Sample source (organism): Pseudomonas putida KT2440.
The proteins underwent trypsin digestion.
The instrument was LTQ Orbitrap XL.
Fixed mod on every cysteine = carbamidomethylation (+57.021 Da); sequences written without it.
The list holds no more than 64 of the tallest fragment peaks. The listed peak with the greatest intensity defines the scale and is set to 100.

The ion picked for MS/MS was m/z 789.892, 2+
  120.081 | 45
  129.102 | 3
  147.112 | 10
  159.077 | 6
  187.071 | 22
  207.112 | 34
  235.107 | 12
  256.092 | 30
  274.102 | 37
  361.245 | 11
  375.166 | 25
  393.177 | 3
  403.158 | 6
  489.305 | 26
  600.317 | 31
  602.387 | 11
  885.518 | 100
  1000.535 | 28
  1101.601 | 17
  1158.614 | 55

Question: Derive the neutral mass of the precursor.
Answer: With 1.00728 as the proton mass, (m/z − 1.00728) × 2 = 1577.769 Da.

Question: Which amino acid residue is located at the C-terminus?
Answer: Lysine (K).

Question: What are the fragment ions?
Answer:
y1: 147.112
y3: 361.245
y4: 489.305
y5: 602.387
y7: 885.518
y8: 1000.535
y9: 1101.601
y10: 1158.614
b2: 187.071
b3: 274.102
y1-H2O: 129.102
b3-H2O: 256.092
b4-H2O: 403.158
a2: 159.077
int SF-CO: 207.112
int SF: 235.107
int SFGT: 393.177
imm(F): 120.081

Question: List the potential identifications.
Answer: ADSFGTDPWIQTLK (almost certain, 99%)

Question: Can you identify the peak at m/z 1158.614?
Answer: The peak at m/z 1158.614 is the ion y10, which here means the last 10 residues (GTDPWIQTLK), charge 1+.

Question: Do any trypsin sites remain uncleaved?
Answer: Count: 0.